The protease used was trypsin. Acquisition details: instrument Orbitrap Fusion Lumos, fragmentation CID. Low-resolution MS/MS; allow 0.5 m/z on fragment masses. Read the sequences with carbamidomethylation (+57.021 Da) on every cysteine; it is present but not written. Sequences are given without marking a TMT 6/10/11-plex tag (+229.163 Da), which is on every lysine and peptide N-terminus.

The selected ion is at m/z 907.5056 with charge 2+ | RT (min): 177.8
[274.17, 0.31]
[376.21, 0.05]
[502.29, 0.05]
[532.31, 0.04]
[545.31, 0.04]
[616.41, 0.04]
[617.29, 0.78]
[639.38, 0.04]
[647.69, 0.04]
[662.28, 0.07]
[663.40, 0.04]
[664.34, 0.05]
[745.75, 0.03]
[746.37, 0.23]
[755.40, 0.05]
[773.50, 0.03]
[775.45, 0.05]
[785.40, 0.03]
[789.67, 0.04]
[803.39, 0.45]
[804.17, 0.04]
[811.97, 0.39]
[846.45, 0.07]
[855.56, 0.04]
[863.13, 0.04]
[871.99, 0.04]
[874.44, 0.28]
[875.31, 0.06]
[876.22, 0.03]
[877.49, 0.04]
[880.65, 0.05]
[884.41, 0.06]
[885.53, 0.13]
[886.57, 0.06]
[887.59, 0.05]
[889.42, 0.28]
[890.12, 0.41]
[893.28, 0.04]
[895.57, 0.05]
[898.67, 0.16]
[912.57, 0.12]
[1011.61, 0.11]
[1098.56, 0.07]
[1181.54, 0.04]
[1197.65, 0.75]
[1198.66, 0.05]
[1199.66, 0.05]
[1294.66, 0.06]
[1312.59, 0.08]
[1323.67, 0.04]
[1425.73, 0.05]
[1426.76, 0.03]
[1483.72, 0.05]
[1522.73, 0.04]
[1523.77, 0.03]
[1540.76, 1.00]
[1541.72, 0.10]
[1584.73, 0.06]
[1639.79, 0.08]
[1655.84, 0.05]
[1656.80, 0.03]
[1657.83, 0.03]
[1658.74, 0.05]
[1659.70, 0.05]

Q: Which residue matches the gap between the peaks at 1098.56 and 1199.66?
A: With a residue mass of 101.05, threonine (T) matches the gap of 101.10.

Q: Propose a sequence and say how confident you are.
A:
1. TGNDWVPVTIIDVR (99%)

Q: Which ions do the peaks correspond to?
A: 1540.76 = b12; 617.29 = b4; 1197.65 = y10; 803.39 = b5; 274.17 = y2; 874.44 = a6; 898.67 = precursor-H2O^2; 885.53 = b6-NH3; 912.57 = y8; 1011.61 = y9; 1541.72 = b12 M+1; 1639.79 = b13; 1312.59 = y11 or b10; 1098.56 = b8; 884.41 = b6-H2O; 886.57 = b6-NH3 M+1; 1199.66 = b9; 1425.73 = b11; 1198.66 = y10 M+1; 1483.72 = y13; 895.57 = y8-NH3; 775.45 = a5; 1181.54 = b9-H2O; 1522.73 = b12-H2O; 785.40 = b5-H2O

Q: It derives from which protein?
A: NEDD4-binding protein 2-like 2 (N4BP2L2, Q92802), residues 50 to 63.

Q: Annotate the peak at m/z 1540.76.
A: Ion: b12. m/z: 1540.76. Corresponds to the first 12 residues (TGNDWVPVTIID), charge 1+.

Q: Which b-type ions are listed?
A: b4, b5, b8, b9, b11, b12 and b13.